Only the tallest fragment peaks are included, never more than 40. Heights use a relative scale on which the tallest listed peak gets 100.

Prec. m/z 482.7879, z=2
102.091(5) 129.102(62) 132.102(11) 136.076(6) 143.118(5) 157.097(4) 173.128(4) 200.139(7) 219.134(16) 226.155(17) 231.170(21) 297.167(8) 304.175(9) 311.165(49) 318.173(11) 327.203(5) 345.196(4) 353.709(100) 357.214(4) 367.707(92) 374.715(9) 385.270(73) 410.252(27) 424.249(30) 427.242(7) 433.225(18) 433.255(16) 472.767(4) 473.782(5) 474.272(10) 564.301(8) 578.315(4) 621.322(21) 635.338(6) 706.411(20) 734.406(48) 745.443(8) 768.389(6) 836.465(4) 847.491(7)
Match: VGNRHGLLV (prob. 99%)
PTMs: none; Theoretical neutral mass: 963.5614 Da; Mass error: -0.2 ppm; Bonds covered: 7 of 8; Residues whose order the peaks leave open: N3-R4
Peak identities:
102.091(5)[none] 129.102(62)[a2] 132.102(11)[none] 136.076(6)[none] 143.118(5)[none] 157.097(4)[b2] 173.128(4)[none] 200.139(7)[none] 219.134(16)[none] 226.155(17)[none] 231.170(21)[y2] 297.167(8)[none] 304.175(9)[none] 311.165(49)[b6++] 318.173(11)[none] 327.203(5)[none] 345.196(4)[none] 353.709(100)[none] 357.214(4)[none] 367.707(92)[b7++] 374.715(9)[none] 385.270(73)[none] 410.252(27)[none] 424.249(30)[b8++] 427.242(7)[b4] 433.225(18)[none] 433.255(16)[y8++] 472.767(4)[none] 473.782(5)[parent-H2O++] 474.272(10)[parent-NH3++] 564.301(8)[b5] 578.315(4)[none] 621.322(21)[b6] 635.338(6)[none] 706.411(20)[a7] 734.406(48)[b7] 745.443(8)[none] 768.389(6)[none] 836.465(4)[none] 847.491(7)[b8]

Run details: Derived from Homo sapiens. The sample: clinical group: metastatic ovarian cancer; extract: HLA class I immunopeptidome. The workflow contained no protease digestion step. The instrument in this experiment was Orbitrap Eclipse; ions were fragmented by HCD.